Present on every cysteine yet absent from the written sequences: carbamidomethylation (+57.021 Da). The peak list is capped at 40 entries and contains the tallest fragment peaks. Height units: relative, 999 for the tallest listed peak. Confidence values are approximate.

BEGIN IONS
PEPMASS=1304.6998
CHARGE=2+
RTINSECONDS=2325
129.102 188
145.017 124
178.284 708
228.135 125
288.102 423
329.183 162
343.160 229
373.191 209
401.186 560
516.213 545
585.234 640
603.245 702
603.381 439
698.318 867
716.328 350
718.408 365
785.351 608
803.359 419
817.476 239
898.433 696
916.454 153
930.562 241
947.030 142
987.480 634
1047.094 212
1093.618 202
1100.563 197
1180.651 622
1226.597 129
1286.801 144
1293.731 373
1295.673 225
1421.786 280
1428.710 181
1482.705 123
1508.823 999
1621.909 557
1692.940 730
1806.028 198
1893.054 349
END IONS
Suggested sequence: [Acetyl]-MNLDSLSLALSQISYLVDNLTKK
Est. probability: 99%
Lower-ranked matches: -
Modifications: acetylation on the N-terminus; Calculated monoisotopic mass: 2607.3830 Da; Mass error: +0.8 ppm; Backbone bonds with an ion: 17 of 22; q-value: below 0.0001; Taxon: Mus musculus
Marked peaks: 603.381: y5 | 718.408: y6 | 817.476: y7 | 930.562: y8 | 1093.618: y9 | 1180.651: y10 | 1293.731: y11 | 1421.786: y12 | 1508.823: y13 | 1621.909: y14 | 1692.940: y15 | 1806.028: y16 | 1893.054: y17 | 947.030: y17^2 | 1047.094: y19^2 | 288.102: b2 | 401.186: b3 | 516.213: b4 | 603.245: b5 | 716.328: b6 | 803.359: b7 | 916.454: b8 | 987.480: b9 | 1100.563: b10 | 129.102: y1-18 | 585.234: b5-18 | 698.318: b6-18 | 785.351: b7-18 | 898.433: b8-18 | 373.191: a3 | 1295.673: prec-18^2 | 228.135: int NL | 329.183: int LSQ | 343.160: int NLD

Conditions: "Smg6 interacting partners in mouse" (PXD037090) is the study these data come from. The sample was sourced from Mus musculus. Recorded for this sample: material: chromatoid body from testis; genotype: control (Smg6 floxed, Ngn3-Cre negative); extract: DDX4 immunoprecipitation (chromatoid body isolation). Proteolysis was carried out with trypsin. The mass spectrometer used was LTQ Orbitrap Elite, with HCD as the fragmentation method.